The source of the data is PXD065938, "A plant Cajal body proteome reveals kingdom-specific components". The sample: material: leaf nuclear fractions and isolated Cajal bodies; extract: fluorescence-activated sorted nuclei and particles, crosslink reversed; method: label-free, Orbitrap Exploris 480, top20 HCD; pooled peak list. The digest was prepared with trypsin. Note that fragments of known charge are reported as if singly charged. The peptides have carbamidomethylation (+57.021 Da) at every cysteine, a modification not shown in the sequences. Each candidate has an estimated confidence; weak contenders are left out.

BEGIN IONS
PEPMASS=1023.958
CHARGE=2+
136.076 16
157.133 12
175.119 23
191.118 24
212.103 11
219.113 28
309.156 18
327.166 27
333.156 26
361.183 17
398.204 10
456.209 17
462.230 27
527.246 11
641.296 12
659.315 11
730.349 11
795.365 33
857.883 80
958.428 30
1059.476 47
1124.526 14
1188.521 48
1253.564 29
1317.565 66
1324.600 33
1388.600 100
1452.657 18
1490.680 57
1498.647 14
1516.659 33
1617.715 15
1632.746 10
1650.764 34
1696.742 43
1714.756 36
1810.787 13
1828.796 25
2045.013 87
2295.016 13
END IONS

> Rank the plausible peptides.
AFNPTQAEETYSM(+15.99)VTAN(+0.98)R
Match probability: 95%

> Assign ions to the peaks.
1388.60 = y12, 857.88 = y15++, 1317.57 = y11, 1188.52 = y10, 1059.48 = y9, 1696.74 = y15-H2O, 1714.76 = y15, 1650.76 = y15-CH4SO, 1324.60 = y12-CH4SO, 1516.66 = y13, 795.37 = y7, 958.43 = y8, 1253.56 = y11-CH4SO, 219.11 = b2, 327.17 = PTQ internal, 462.23 = y4, 333.16 = b3, 1828.80 = y16, 191.12 = a2, 175.12 = y1, 309.16 = PTQ-H2O internal, 1452.66 = y13-CH4SO, 361.18 = y3, 136.08 = imm. Y, 1617.72 = y14, 1124.53 = y10-CH4SO, 1498.65 = y13-H2O, 1810.79 = y16-H2O, 730.35 = b7, 659.32 = b6, 212.10 = NP internal, 527.25 = PTQAE internal, 398.20 = PTQA internal

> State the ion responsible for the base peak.
The ion y12 gives the peak at m/z 1388.600; it corresponds to the last 12 residues (AEETYSMVTANR), charge 1+.

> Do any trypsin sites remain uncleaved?
There are none.

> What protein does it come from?
Photosystem II D2 protein (psbD, Q3C1I4, Nicotiana sylvestris), residues 235 to 252; the same sequence is also encoded elsewhere (other genes: 1).